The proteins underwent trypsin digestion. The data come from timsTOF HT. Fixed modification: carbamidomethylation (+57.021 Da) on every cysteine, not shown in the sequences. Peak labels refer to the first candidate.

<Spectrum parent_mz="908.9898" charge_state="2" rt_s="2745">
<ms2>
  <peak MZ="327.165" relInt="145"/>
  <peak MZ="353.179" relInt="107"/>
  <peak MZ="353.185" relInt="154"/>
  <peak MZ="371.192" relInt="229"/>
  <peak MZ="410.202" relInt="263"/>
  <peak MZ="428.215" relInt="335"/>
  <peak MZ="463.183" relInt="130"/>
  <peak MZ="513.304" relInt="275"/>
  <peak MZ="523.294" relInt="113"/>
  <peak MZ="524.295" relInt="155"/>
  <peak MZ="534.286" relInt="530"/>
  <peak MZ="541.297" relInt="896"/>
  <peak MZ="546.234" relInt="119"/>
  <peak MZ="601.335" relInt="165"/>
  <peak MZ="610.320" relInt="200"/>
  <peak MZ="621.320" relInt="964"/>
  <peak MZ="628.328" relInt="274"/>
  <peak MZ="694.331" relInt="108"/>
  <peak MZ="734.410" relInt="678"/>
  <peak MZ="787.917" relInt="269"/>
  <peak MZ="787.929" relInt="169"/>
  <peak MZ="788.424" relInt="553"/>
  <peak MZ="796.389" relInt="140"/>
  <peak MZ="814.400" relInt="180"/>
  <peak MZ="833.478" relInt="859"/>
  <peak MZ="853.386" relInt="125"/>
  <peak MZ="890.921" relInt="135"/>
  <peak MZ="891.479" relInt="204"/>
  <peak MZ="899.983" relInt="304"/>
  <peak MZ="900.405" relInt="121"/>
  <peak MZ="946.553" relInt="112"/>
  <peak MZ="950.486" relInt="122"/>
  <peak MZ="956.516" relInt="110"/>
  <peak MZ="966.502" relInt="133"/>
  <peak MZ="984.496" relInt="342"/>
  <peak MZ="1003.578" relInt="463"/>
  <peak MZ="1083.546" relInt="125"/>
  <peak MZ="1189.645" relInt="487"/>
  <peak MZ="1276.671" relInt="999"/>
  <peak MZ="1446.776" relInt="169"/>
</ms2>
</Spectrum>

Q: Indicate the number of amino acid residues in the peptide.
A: Number of residues: 19.

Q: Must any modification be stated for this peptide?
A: No, none to report.

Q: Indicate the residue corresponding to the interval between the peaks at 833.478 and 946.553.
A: The step is 113.075; leucine or isoleucine (L/I) has residue mass 113.084 and matches it.

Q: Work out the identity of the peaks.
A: y6 = 534.286, y7 +S = 621.320, y8 +L = 734.410, y9 +V = 833.478, y10 +I = 946.553, y11 +G = 1003.578, y13 +GE = 1189.645, y14 +S = 1276.671, y16 +GL = 1446.776, y17 2+ +Q = 787.917, b3 +ELQ = 371.192, b4 +G = 428.215, b5 +L = 541.297, b6 +S = 628.328, b8 +GE = 814.400, b10 +GI = 984.496, b3-H2O = 353.179, b4-H2O = 410.202, b5-H2O = 523.294, b6-H2O = 610.320, b8-H2O = 796.389, a5 = 513.304, prec-H2O 2+ = 899.983

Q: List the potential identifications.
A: ELQGLSGEGIVLSGSGVSK
Probability: 99%

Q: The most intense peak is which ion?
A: Identity of m/z 1276.671: y14 - the last 14 residues (SGEGIVLSGSGVSK), charge 1+.

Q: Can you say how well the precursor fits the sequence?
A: With a calculated m/z of 908.9862, the error comes to +4.0 ppm.

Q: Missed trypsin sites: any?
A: Count: 0.